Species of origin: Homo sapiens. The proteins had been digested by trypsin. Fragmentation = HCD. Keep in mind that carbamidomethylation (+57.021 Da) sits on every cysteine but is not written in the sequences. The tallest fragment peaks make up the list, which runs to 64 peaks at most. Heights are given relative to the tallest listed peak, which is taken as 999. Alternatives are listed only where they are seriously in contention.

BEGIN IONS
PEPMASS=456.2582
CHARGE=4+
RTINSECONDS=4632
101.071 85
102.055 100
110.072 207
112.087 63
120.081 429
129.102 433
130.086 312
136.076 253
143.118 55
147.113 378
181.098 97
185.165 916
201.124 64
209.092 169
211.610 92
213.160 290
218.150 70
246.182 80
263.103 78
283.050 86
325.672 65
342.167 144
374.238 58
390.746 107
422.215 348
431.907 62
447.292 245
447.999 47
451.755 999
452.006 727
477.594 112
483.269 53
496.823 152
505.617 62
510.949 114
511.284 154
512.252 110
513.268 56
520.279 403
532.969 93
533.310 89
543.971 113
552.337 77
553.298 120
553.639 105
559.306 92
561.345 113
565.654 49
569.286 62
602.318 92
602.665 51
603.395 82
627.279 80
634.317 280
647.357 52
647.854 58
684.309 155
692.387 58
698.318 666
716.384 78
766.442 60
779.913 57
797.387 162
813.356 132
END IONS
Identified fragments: {"a(1)": 101.071, "imm(E)": 102.055, "imm(H)": 110.072, "imm(R-NH3)": 112.087, "imm(F)": 120.081, "y(1)-H2O": 129.102, "y(1)-NH3": 130.086, "y(1)": 147.113, "int VL-CO": 185.165, "b(2)-NH3": 209.092, "b(4)-NH3^2+": 211.610, "int VL": 213.160, "y(2)": 246.182, "int FD": 263.103, "b(6)-H2O^2+": 342.167, "y(3)": 374.238, "y(6)^2+": 390.746, "b(4)-NH3": 422.215, "y(7)^2+": 447.292, "prec-H2O^4+": 451.755, "prec-NH3^4+": 452.006, "y(8)^2+": 496.823, "y(13)^3+": 532.969, "y(9)-H2O^2+": 552.337, "b(14)^3+": 559.306, "y(9)^2+": 561.345, "b(5)-NH3": 569.286, "b(11)-H2O^2+": 647.357, "b(11)-NH3^2+": 647.854, "b(6)-NH3": 684.309, "y(11)^2+": 692.387, "b(12)-NH3^2+": 716.384, "b(13)-H2O^2+": 779.913, "b(7)-NH3": 813.356}
Assignment: QPGRFDEVLIRHQVK
Posterior probability: 0.99
Formula: C81H132N26O22; Matched intensity: 66%; Backbone bonds with an ion: 9 of 14; Protein: Unconventional myosin-Ic (MYO1C, O00159); Location: 633-647; Protein's organism: Homo sapiens; Precursor neutral mass: 1821.004 Da; Order taken from the database: Q1-P2, G3-R4, F5-D6, I10-H12